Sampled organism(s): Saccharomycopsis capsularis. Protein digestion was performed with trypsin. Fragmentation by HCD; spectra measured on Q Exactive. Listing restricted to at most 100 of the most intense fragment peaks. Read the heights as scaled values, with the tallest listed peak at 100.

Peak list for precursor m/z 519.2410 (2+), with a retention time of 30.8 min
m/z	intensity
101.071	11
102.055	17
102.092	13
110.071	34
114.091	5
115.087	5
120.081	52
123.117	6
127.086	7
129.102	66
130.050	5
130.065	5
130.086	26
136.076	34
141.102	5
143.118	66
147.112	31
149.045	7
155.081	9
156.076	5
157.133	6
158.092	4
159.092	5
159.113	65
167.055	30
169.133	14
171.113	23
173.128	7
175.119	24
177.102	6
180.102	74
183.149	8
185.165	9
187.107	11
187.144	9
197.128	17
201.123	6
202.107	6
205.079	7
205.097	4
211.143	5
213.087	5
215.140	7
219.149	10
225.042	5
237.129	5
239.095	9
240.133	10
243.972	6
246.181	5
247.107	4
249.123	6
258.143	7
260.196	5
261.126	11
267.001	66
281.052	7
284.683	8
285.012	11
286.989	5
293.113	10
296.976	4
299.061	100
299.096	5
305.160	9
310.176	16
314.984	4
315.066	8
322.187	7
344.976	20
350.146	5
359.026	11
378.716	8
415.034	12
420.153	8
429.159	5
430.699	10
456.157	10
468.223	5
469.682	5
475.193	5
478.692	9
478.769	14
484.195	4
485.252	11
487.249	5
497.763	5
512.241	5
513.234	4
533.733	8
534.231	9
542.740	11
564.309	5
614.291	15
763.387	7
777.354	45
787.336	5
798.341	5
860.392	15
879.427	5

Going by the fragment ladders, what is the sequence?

The precursor is at m/z 519.2410, its charge is 2+, and its neutral mass is 1036.467 Da.

y series (read from the C-terminus; start 19.018, water plus a proton):
y1 175.119: +156.101 = R
y2 322.187: +147.068 = F
y3 485.252: +163.065 = Y
y4 614.291: +129.039 = E
y5 777.354: +163.063 = Y
Going from the last y ion to the whole peptide (MH+): 260.12 = tentatively L/I + M(+15.99), or P + Y, order unknown

Putting the steps together: <260.12>YEYFR. This is not a full sequence.

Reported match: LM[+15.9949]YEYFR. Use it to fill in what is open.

- LM[+15.9949]: calculated 260.119, observed 260.12
Peptide mass: 1036.469 Da (calculated).

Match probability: 0.98
Labelled peaks:
  102.055 imm. E
  120.081 imm. F
  136.076 imm. Y
  158.092 y1-NH3
  175.119 y1
  197.128 b2-CH4SO
  261.126 b2
  305.160 y2-NH3
  322.187 y2
  468.223 y3-NH3
  485.252 y3
  614.291 y4
  777.354 y5
  860.392 y6-CH4SO